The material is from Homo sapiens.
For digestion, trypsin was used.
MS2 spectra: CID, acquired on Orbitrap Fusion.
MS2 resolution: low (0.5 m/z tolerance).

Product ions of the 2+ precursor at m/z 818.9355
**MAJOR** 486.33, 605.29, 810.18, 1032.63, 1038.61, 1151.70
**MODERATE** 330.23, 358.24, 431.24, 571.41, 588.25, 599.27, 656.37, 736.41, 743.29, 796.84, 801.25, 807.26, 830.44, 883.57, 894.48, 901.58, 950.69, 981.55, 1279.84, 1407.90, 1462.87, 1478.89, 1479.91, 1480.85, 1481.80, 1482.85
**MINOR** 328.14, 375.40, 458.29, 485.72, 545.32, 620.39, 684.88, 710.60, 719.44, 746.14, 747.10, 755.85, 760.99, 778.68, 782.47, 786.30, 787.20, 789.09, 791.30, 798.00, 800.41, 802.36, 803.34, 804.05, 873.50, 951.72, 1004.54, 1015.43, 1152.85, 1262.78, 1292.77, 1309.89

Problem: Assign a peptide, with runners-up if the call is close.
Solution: [TMT6plex]-QQIGSSAMPYK[Acetyl]R (prob. 99%)

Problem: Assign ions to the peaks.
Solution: 1032.63 b8 | 1038.61 y9 | 605.29 y4 | 810.18 precursor-H2O^2+ | 486.33 b2 | 1151.70 y10 | 1279.84 y11 | 901.58 b7 | 599.27 b3 | 358.24 b1 | 588.25 y4-NH3 | 807.26 y6 | 743.29 b5 | 981.55 y8 | 894.48 y7 | 1462.87 b11 | 656.37 b4 | 736.41 y5 | 571.41 a3 | 330.23 a1 | 883.57 b7-H2O | 830.44 b6 | 458.29 a2 | 1004.54 a8 | 1292.77 b10 | 1152.85 y10 isotope | 719.44 y5-NH3 | 1015.43 b8-NH3 | 873.50 a7 | 328.14 y2-NH3

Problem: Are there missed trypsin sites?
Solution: No missed sites.

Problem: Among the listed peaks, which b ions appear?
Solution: b1, b2, b3, b4, b5, b6, b7, b8, b10 and b11.

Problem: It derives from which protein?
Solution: Adenylosuccinate lyase (ADSL, P30566), residues 285 to 296.